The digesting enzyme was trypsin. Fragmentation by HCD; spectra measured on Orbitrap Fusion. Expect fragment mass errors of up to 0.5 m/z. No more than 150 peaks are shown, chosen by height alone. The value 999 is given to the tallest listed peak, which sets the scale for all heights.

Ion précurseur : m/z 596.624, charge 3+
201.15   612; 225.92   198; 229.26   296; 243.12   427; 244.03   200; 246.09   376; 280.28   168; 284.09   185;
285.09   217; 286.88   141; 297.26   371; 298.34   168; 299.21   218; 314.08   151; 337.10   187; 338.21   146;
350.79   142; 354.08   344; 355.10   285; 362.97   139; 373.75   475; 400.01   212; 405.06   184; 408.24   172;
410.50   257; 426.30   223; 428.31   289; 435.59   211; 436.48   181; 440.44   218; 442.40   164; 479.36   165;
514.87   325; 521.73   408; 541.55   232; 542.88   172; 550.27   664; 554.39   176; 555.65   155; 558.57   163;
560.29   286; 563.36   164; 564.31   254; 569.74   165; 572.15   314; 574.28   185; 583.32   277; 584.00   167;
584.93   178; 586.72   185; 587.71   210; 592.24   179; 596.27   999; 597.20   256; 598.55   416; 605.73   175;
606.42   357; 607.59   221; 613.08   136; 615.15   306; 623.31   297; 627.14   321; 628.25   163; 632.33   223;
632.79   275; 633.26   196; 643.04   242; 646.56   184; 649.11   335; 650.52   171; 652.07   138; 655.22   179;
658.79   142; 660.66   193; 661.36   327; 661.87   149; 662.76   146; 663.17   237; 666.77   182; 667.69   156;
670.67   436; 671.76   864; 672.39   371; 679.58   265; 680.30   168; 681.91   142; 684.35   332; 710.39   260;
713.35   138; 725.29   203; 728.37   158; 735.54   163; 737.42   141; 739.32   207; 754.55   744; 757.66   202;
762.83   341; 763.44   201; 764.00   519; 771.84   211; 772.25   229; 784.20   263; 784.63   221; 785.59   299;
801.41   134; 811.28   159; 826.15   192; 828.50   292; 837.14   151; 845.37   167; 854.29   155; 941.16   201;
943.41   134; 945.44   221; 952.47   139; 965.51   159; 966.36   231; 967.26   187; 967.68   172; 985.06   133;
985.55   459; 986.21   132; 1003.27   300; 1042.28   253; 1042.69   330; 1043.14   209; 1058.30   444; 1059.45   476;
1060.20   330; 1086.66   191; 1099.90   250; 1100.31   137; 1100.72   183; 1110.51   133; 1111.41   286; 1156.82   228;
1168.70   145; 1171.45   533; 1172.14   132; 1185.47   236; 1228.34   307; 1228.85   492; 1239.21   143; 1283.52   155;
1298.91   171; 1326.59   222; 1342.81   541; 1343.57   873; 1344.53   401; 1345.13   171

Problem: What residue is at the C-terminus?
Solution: Asparagine [N].

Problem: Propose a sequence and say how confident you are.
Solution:
1) DAGPSMIRDDIGNISIN: 99%

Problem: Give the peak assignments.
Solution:
246.09,y2
428.31,b5
560.29,y5
615.15,b12++ or y11++
671.76,b13++
728.37,b14++
771.84,b15++
801.41,y15++
837.14,y16++
845.37,y8
943.41,b9
1171.45,b11

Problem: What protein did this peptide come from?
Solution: Protein SUPPRESSOR OF QUENCHING 1, chloroplastic (SOQ1, Q8VZ10), residues 271 to 287; number of other genes with the same peptide: 4.

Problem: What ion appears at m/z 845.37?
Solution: m/z 845.37 represents y8, namely the last 8 residues (DIGNISIN), charge 1+.

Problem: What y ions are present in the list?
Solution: y2, y5, y8, y15 and y16.